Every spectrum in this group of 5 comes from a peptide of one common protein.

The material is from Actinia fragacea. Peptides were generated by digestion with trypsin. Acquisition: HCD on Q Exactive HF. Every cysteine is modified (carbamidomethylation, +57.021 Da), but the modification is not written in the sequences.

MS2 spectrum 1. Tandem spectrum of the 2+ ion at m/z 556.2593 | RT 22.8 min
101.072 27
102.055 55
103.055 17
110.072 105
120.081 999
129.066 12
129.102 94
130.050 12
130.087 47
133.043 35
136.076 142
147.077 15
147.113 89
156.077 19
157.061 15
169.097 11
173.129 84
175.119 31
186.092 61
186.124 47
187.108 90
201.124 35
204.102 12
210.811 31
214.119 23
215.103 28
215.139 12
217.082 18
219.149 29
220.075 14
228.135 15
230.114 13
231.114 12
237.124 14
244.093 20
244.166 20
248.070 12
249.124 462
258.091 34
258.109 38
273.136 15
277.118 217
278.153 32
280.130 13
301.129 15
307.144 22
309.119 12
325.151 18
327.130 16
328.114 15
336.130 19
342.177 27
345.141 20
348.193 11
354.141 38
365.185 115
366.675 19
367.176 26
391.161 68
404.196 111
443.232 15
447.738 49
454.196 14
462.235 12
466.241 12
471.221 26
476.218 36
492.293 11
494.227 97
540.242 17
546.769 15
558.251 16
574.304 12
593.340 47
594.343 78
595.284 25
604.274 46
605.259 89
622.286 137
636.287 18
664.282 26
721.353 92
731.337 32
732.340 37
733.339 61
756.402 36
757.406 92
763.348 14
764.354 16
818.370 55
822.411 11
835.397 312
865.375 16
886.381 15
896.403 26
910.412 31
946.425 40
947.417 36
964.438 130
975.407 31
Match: FENVQESMK - near certain
Labelled peaks:
m/z 101.07: imm(Q)
m/z 102.06: imm(E)
m/z 120.08: imm(F)
m/z 129.10: y1-H2O
m/z 130.09: y1-NH3
m/z 147.11: y1
m/z 186.12: internal NV-CO
m/z 214.12: internal NV
m/z 217.08: internal ES
m/z 228.14: internal VQ
m/z 230.11: internal QE-CO
m/z 244.09: internal EN
m/z 249.12: a2
m/z 258.11: internal QE
m/z 277.12: b2
m/z 278.15: y2
m/z 327.13: internal QES-H2O
m/z 342.18: internal NVQ
m/z 345.14: internal QES
m/z 365.19: y3
m/z 391.16: b3
m/z 471.22: internal ENVQ
m/z 476.22: y4-H2O
m/z 494.23: y4
m/z 604.27: y5-H2O
m/z 605.26: y5-NH3
m/z 622.29: y5
m/z 721.35: y6
m/z 818.37: y7-NH3
m/z 835.40: y7
m/z 946.43: y8-H2O
m/z 947.42: y8-NH3
m/z 964.44: y8

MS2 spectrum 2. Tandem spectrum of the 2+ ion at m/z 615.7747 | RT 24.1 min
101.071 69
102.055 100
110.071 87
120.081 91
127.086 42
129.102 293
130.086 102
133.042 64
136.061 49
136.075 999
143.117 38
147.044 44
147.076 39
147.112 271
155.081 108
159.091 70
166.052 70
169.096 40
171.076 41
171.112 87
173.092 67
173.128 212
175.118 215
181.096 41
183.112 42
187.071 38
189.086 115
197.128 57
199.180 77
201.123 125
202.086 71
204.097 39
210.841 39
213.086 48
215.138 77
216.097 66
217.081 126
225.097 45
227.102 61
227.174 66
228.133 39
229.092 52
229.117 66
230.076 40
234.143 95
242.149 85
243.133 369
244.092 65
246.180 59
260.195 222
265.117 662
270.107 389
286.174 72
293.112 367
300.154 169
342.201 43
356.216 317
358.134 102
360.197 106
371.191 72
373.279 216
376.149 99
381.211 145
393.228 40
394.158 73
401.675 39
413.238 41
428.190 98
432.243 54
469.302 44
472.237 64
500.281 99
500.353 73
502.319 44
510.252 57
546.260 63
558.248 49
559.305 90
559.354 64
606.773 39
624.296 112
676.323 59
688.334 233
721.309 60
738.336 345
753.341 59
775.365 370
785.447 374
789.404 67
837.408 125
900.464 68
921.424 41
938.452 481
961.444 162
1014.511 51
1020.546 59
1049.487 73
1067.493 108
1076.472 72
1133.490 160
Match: PGDWSAAADNAR - near certain
Labelled peaks:
m/z 127.09: a2
m/z 155.08: b2
m/z 159.09: imm(W)
m/z 175.12: y1
m/z 270.11: b3
m/z 360.20: y3
m/z 546.26: y5
m/z 558.25: y11-H2O 2+
m/z 606.77: parent-H2O 2+
m/z 688.33: y7
m/z 775.37: y8
m/z 961.44: y9
m/z 1076.47: y10
m/z 1133.49: y11

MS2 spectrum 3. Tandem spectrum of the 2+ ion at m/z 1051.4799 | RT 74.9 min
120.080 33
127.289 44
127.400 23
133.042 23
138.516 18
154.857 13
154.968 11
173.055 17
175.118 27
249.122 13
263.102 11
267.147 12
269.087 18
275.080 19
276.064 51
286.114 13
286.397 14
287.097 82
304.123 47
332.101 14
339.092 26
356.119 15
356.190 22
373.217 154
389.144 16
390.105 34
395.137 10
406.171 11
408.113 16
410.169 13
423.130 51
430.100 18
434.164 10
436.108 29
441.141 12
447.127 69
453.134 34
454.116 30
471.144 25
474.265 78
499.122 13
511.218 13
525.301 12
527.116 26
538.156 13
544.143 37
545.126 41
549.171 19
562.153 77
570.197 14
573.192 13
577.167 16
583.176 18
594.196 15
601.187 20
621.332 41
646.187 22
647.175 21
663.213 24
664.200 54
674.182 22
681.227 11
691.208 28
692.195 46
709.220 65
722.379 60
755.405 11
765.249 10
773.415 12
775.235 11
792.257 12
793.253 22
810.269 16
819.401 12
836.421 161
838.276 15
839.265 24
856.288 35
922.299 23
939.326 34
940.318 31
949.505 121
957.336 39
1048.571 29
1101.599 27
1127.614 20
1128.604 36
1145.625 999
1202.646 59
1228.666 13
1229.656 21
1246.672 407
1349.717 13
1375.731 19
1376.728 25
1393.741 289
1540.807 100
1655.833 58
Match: DGNCDFFTPVINTFTPTR - near certain
Labelled peaks:
m/z 120.08: imm(F)
m/z 133.04: imm(C(cam))
m/z 173.06: b2
m/z 175.12: y1
m/z 249.12: internal FT
m/z 263.10: internal DF
m/z 269.09: b3-H2O
m/z 275.08: internal NC
m/z 276.06: internal CD
m/z 287.10: b3
m/z 332.10: internal GNC
m/z 356.19: y3-NH3
m/z 373.22: y3
m/z 390.11: internal NCD
m/z 410.17: internal DFF
m/z 423.13: internal CDF
m/z 430.10: b4-NH3
m/z 447.13: b4
m/z 474.27: y4
m/z 511.22: internal DFFT
m/z 525.30: internal PVINT
m/z 544.14: b5-H2O
m/z 545.13: b5-NH3
m/z 562.15: b5
m/z 570.20: internal CDFF
m/z 621.33: y5
m/z 681.23: a6
m/z 691.21: b6-H2O
m/z 692.20: b6-NH3
m/z 709.22: b6
m/z 722.38: y6
m/z 819.40: y7-NH3
m/z 836.42: y7
m/z 838.28: b7-H2O
m/z 839.27: b7-NH3
m/z 856.29: b7
m/z 939.33: b8-H2O
m/z 940.32: b8-NH3
m/z 949.51: y8
m/z 957.34: b8
m/z 1048.57: y9
m/z 1127.61: y10-H2O
m/z 1128.60: y10-NH3
m/z 1145.63: y10
m/z 1228.67: y11-H2O
m/z 1229.66: y11-NH3
m/z 1246.67: y11
m/z 1375.73: y12-H2O
m/z 1376.73: y12-H2O 13C
m/z 1393.74: y12
m/z 1540.81: y13
m/z 1655.83: y14

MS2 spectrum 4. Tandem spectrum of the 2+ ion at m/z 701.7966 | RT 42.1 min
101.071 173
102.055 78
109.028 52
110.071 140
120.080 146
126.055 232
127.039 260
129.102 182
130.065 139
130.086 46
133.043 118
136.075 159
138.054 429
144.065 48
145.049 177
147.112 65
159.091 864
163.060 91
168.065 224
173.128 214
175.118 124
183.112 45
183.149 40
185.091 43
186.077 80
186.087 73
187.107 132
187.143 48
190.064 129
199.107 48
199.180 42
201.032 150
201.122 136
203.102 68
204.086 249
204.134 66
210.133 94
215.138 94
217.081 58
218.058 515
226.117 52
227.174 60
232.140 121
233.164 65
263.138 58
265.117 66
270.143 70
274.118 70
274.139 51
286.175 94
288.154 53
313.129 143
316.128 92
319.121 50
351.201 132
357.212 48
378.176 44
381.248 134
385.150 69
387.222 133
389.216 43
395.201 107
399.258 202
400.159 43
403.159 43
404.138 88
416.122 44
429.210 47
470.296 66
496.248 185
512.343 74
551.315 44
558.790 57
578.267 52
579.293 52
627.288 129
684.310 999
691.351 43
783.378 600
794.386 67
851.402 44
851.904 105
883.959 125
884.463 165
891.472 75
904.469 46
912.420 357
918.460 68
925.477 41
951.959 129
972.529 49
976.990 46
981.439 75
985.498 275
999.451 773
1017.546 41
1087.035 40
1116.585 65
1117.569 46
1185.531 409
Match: GCWSEVGMTYGR - near certain
Labelled peaks:
m/z 102.06: imm(E)
m/z 133.04: imm(C(cam))
m/z 136.08: imm(Y)
m/z 159.09: imm(W)
m/z 175.12: y1
m/z 190.06: a2
m/z 217.08: internal SE
m/z 218.06: b2
m/z 232.14: y2
m/z 265.12: internal TY
m/z 274.12: internal WS
m/z 378.18: y3-NH3
m/z 385.15: internal WSE-H2O
m/z 395.20: y3
m/z 403.16: internal WSE
m/z 404.14: b3
m/z 496.25: y4
m/z 627.29: y5
m/z 684.31: y6
m/z 783.38: y7
m/z 912.42: y8
m/z 981.44: y9-H2O
m/z 999.45: y9
m/z 1185.53: y10

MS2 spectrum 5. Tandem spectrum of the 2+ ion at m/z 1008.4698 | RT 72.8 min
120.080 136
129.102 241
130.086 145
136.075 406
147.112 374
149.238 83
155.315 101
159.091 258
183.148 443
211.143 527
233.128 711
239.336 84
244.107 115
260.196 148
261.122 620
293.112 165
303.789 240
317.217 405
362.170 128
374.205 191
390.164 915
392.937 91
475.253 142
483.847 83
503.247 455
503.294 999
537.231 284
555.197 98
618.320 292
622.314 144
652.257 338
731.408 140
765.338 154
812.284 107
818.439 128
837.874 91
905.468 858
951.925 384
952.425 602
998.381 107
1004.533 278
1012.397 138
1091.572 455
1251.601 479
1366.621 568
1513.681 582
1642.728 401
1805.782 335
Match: IPYEFDCSVSSLDWGIK - near certain
Labelled peaks:
m/z 120.08: imm(F)
m/z 129.10: y1-H2O
m/z 130.09: y1-NH3
m/z 136.08: imm(Y)
m/z 147.11: y1
m/z 159.09: imm(W)
m/z 183.15: a2
m/z 211.14: b2
m/z 233.13: internal PY-CO
m/z 244.11: internal WG
m/z 260.20: y2
m/z 261.12: internal PY
m/z 293.11: internal YE
m/z 317.22: y3
m/z 374.21: b3
m/z 390.16: internal PYE
m/z 475.25: a4
m/z 503.25: b4
m/z 503.29: y4
m/z 537.23: internal PYEF
m/z 618.32: y5
m/z 652.26: internal PYEFD
m/z 731.41: y6
m/z 765.34: b6
m/z 812.28: internal PYEFDC
m/z 818.44: y7
m/z 905.47: y8
m/z 951.93: y16 2+
m/z 952.43: y16 2+ 13C
m/z 1004.53: y9
m/z 1012.40: b8
m/z 1091.57: y10
m/z 1251.60: y11
m/z 1366.62: y12
m/z 1513.68: y13
m/z 1642.73: y14
m/z 1805.78: y15

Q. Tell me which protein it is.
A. Metalloendopeptidase (LOC116303691, A0A6P8IRY5, Actinia tenebrosa).

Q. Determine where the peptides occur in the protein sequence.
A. IPYEFDCSVSSLDWGIK (80-96), GCWSEVGMTYGR (130-141), FENVQESMK (184-192), PGDWSAAADNAR (460-471), DGNCDFFTPVINTFTPTR (548-565).

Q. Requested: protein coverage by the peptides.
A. They cover 68 of 590 residues (12%).